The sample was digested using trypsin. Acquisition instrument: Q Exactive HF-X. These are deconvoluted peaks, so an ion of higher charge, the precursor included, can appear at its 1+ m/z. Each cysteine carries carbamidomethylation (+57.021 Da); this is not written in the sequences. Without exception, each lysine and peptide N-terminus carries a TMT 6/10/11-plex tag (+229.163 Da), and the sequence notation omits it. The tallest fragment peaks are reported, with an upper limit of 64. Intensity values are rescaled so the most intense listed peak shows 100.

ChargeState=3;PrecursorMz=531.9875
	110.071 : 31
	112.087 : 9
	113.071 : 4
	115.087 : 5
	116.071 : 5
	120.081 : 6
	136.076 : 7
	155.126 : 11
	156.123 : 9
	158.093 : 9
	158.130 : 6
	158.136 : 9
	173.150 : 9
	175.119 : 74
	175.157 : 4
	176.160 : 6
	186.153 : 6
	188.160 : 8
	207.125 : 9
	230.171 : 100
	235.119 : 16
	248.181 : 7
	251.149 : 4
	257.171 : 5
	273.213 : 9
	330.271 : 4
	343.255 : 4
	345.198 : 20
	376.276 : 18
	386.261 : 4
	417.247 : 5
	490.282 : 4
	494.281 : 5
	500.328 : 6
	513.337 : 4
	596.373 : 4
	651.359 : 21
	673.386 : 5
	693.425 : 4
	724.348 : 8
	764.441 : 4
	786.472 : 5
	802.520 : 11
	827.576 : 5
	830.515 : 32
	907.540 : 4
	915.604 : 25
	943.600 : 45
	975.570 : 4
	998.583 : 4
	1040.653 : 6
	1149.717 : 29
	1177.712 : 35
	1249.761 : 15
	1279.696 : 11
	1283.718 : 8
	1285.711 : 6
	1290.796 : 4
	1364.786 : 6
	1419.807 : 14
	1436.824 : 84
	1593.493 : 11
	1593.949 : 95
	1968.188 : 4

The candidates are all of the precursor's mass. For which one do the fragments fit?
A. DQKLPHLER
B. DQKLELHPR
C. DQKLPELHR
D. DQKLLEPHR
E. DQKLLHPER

A
How many b and y ions does each candidate match? 11 for A, 7 for B, 8 for C, 7 for D and 8 for E.

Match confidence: 0.99
Matched peaks: 110.07 (imm H) | 112.09 (imm R-NH3) | 158.09 (y1-NH3) | 175.12 (y1) | 230.17 (cleaved tag) | 345.20 (b1) | 417.25 (y3) | 651.36 (y5) | 764.44 (y6) | 802.52 (a3) | 830.52 (b3) | 915.60 (a4) | 943.60 (b4) | 1040.65 (b5) | 1149.72 (a6) | 1177.71 (b6) | 1249.76 (y8) | 1290.80 (b7) | 1593.95 (precursor)